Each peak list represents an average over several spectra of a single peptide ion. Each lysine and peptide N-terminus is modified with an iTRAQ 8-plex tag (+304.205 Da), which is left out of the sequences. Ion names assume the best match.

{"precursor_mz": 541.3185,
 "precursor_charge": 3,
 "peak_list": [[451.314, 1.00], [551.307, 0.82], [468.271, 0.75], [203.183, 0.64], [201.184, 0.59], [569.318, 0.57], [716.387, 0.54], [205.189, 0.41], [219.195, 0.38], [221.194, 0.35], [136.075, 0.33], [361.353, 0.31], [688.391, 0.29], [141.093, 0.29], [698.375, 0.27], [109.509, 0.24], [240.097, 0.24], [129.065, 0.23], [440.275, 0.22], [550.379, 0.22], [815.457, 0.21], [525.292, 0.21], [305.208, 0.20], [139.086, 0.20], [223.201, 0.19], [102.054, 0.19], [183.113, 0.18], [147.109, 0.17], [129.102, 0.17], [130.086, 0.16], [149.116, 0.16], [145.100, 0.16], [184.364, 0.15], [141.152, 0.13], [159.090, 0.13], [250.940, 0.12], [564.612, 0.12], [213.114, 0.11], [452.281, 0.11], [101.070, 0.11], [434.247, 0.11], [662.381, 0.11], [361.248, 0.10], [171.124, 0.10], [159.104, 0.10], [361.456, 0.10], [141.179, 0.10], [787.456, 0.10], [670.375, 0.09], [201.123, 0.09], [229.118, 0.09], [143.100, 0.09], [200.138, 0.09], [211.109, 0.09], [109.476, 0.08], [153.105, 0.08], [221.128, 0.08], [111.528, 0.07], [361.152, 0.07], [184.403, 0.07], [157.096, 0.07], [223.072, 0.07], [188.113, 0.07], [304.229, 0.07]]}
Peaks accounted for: [(451.314, "y1+"), (550.379, "y2+"), (468.271, "b1+"), (569.318, "b2+"), (716.387, "b3+"), (815.457, "b4+"), (551.307, "b2-H2O+"), (698.375, "b3-H2O+"), (440.275, "a1+"), (688.391, "a3+"), (787.456, "a4+"), (101.070, "Q immonium"), (102.054, "E immonium"), (136.075, "Y immonium"), (305.208, "tag ion")]
Call: YTFVEQVK (prob. 99%)
PTMs: only the fixed ones
Chemical formula: C62[13C]14H120N16[15N]2O20
Calculated mass: 1620.9337 Da
Bonds covered: 6 of 7
Order not shown by the fragments: E5-Q6

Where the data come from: In terms of species, the sample is from Arabidopsis thaliana. Fragmented by HCD.